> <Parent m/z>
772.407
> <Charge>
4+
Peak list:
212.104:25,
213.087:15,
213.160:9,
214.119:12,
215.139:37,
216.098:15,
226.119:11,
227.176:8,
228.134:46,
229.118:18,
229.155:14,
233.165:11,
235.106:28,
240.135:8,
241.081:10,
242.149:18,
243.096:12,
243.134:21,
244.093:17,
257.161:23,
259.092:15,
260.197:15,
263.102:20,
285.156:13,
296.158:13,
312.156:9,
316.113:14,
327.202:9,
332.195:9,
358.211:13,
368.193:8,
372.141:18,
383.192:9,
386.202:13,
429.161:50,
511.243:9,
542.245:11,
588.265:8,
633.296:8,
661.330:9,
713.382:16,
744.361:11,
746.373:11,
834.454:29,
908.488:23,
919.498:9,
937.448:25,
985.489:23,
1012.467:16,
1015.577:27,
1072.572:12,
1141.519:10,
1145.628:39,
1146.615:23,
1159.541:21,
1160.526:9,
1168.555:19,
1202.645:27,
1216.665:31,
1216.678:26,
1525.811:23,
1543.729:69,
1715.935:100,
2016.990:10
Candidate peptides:
#1 ELASQPDVDGFLVGGASLK[+57.0215]PEFVDIINAK (25%)
#2 ELASQPDVDGFLVGGASLKPEFVD[+57.0215]IINAK (5%)
#3 another sequence or form (70%)
Measured neutral mass: 3085.599 Da
Fragment matches for the leading candidate: [(214.119, "int(VGG)"), (215.139, "a2"), (216.098, "int(GAS)"), (243.134, "b2"), (285.156, "int(VGGA)"), (296.158, "b3-H2O"), (312.156, "int(PDV)"), (327.202, "int(LVGG)"), (332.195, "y3"), (383.192, "b4-H2O"), (511.243, "b5-H2O"), (937.448, "b9-H2O"), (1012.467, "b10"), (1141.519, "b11-H2O"), (1145.628, "y10"), (1159.541, "b11"), (1715.935, "y16")]

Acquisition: Sample organism: Mus musculus. Experimental condition: strain: NOD; material: pancreatic islets. The digestion used trypsin. The peptides were measured on timsTOF. These are deconvoluted peaks, so an ion of higher charge, the precursor included, can appear at its 1+ m/z.